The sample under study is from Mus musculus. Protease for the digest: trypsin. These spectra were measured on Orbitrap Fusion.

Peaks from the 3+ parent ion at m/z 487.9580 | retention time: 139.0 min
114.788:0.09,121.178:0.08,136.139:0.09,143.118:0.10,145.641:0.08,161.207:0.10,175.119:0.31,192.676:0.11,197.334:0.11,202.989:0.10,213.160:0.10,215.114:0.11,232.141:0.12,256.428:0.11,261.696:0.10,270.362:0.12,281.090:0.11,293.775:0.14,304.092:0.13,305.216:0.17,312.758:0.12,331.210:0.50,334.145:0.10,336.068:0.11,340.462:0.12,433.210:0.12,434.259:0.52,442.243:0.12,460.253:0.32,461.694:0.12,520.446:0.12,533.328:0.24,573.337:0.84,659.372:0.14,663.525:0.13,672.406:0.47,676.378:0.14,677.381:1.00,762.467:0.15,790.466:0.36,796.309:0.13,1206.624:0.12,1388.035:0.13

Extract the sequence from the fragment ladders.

At charge 3+, a precursor m/z of 487.9580 gives a neutral mass of 1460.852 Da.

y fragments, read from the C-terminus, starting with one water and one proton (19.018):
y1 175.119: +156.101 = R
y2 232.141: +57.022 = G
y3 331.210: +99.069 = V
y4 460.253: +129.043 = E
y5 573.337: +113.084 = L/I
y6 672.406: +99.069 = V
Mass difference, last y ion to MH+: 789.45 = an open gap

b-ion ladder, read starting at the N-terminus, from a single proton (1.007):
b1 434.259: +433.252 = E with the terminal +304.21
b2 533.328: +99.069 = V
b4 677.381: +144.053 = possibly G + S (order not shown)
b5 790.466: +113.085 = L/I

The steps fix [+304.2071]-EV<144.053>LVLEVGR, where a mass stands for residues that they leave open. Each L may be isoleucine.

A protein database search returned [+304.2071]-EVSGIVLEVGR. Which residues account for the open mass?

144.053: SG, 144.053 by calculation
The peptide's calculated mass is 1460.852 Da.

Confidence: 0.99
Matched peaks:
ion	m/z
b4	677.381
y5	573.337
b1	434.259
y3	331.210
y6	672.406
b5	790.466
y4	460.253
y1	175.119
b2	533.328
whole tag	305.216
a5	762.467
b4-H2O	659.372
y4-H2O	442.243
y2	232.141
y2-NH3	215.114
int IV	213.160